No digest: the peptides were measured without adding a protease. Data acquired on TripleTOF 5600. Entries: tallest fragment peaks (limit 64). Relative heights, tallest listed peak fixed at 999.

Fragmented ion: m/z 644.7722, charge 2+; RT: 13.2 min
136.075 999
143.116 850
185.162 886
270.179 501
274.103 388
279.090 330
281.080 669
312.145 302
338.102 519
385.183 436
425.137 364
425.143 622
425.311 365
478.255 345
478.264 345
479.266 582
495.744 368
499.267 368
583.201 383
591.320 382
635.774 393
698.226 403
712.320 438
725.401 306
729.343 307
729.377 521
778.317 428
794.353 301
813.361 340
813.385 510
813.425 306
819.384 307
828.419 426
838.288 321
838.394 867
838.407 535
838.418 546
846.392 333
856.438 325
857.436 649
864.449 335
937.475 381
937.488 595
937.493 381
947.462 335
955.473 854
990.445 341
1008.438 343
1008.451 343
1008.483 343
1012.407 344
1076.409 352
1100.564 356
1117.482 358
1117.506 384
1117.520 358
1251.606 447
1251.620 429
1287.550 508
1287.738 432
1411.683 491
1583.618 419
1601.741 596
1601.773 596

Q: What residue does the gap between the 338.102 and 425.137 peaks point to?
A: With a residue mass of 87.032, serine (S) matches the gap of 87.035.

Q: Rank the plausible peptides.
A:
  LVGYGTDSASGM[+15.9949]D | confident, 99%

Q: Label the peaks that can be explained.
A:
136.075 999 Y immonium
143.116 850 ?
185.162 886 a_2+
270.179 501 b_3+
274.103 388 y_3-CH4SO+
279.090 330 ?
281.080 669 y_2+
312.145 302 ?
338.102 519 y_3+
385.183 436 ?
425.137 364 y_4+
425.143 622 ?
425.311 365 ?
478.255 345 ?
478.264 345 ?
479.266 582 ?
495.744 368 ?
499.267 368 ?
583.201 383 y_6+
591.320 382 b_6+
635.774 393 prec-H2O++
698.226 403 y_7+
712.320 438 ?
725.401 306 ?
729.343 307 ?
729.377 521 ?
778.317 428 ?
794.353 301 ?
813.361 340 ?
813.385 510 ?
813.425 306 ?
819.384 307 ?
828.419 426 ?
838.288 321 y_9-H2O+
838.394 867 ?
838.407 535 ?
838.418 546 ?
846.392 333 b_9-H2O+
856.438 325 ?
857.436 649 ?
864.449 335 ?
937.475 381 ?
937.488 595 ?
937.493 381 ?
947.462 335 ?
955.473 854 ?
990.445 341 b_11-H2O+
1008.438 343 ?
1008.451 343 b_11+
1008.483 343 ?
1012.407 344 ?
1076.409 352 y_11+
1100.564 356 ?
1117.482 358 ?
1117.506 384 ?
1117.520 358 ?
1251.606 447 ?
1251.620 429 ?
1287.550 508 ?
1287.738 432 ?
1411.683 491 ?
1583.618 419 ?
1601.741 596 ?
1601.773 596 ?

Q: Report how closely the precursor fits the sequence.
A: The theoretical m/z is 644.7717, which gives an error of +0.7 ppm.

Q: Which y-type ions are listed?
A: y2, y3, y4, y6, y7 and y11.

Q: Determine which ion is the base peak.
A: Identity of m/z 136.075: Y immonium - the immonium ion of tyrosine.